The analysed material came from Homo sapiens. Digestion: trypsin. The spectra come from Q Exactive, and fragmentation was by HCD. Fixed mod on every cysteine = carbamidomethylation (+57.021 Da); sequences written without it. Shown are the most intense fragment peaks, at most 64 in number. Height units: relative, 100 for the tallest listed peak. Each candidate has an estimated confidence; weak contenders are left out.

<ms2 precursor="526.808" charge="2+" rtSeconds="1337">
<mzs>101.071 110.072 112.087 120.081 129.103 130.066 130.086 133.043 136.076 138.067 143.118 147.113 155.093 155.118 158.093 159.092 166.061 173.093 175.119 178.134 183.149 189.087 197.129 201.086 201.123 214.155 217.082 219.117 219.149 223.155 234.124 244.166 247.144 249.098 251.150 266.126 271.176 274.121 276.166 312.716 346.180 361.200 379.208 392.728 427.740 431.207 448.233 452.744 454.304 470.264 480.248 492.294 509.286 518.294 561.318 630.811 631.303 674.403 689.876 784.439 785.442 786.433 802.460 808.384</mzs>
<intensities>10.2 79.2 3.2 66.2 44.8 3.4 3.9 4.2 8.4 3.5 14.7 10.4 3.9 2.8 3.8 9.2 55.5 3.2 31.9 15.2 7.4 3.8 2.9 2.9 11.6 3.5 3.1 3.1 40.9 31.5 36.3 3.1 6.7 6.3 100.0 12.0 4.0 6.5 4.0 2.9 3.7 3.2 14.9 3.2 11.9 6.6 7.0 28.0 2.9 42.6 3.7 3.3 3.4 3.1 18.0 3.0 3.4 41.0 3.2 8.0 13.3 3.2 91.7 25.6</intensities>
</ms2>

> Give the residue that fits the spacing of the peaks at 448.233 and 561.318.
Taking the difference yields 113.085, in agreement with leucine or isoleucine (L/I), residue mass 113.084.

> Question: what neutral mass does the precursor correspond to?
Computed: 1051.601 Da. Method: (m/z − 1.00728) × 2.

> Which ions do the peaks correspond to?
175.119: y1, 448.233: y3, 561.318: y4, 674.403: y5, 802.460: y6, 470.264: y7(2+), 251.150: b2, 379.208: b3, 492.294: b4, 158.093: y1-NH3, 271.176: y2-NH3, 431.207: y3-NH3, 785.442: y6-NH3, 361.200: b3-H2O, 223.155: a2, 518.294: precursor-NH3(2+), 266.126: int. HQ, 274.121: int. LC, 101.071: Imm-Q, 110.072: Imm-H, 112.087: Imm-R-NH3, 133.043: Imm-C(cam)

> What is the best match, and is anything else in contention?
LHQILCLR
Estimated confidence: almost certain, 99%

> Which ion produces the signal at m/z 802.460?
The annotation at m/z 802.460 is y6, which stands for the last 6 residues (QILCLR), charge 1+.

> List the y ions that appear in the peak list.
y1, y3, y4, y5, y6 and y7.

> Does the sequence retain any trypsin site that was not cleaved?
Missed sites: 0.

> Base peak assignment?
m/z 251.150 is assigned as b2, that is, the first 2 residues (LH), charge 1+.